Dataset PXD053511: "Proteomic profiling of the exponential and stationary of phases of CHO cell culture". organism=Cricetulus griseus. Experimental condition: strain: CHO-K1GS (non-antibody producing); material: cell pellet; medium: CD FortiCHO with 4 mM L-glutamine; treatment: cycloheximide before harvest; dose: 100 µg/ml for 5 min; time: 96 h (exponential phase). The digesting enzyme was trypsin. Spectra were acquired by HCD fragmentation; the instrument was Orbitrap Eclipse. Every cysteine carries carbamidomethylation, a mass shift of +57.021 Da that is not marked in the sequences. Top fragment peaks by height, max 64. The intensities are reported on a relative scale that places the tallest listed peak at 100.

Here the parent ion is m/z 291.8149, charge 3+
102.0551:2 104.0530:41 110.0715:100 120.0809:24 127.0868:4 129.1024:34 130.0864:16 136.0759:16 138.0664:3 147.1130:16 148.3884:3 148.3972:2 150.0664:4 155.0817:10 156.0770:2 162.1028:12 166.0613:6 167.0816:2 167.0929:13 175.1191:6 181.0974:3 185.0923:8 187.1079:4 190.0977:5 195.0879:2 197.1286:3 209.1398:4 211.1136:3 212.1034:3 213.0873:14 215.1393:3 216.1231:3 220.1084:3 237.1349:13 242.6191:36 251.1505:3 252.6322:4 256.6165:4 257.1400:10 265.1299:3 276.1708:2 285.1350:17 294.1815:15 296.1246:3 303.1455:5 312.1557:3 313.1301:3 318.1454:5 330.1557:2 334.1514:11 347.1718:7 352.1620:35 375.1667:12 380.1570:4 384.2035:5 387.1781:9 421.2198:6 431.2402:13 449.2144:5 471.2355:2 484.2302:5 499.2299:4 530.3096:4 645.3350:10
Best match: MPDVHFK [99%]
Modifications: none | Molecular formula: C40H60N10O10S | Mass error: +1.6 ppm | Explained intensity: 52% | Bond coverage: 5 of 6 | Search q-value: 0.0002
Peak labels: 147.1130 y1+ +K, 294.1815 y2+ +F, 431.2402 y3+ +H, 216.1231 y3++, 530.3096 y4+ +V, 645.3350 y5+ +D, 129.1024 y1-H2O+, 130.0864 y1-NH3+, 276.1708 y2-H2O+, 312.1557 internal PDV, 352.1620 internal DVH, 384.2035 internal VHF, 449.2144 internal PDVH, 499.2299 internal DVHF, 104.0530 imm M, 110.0715 imm H, 120.0809 imm F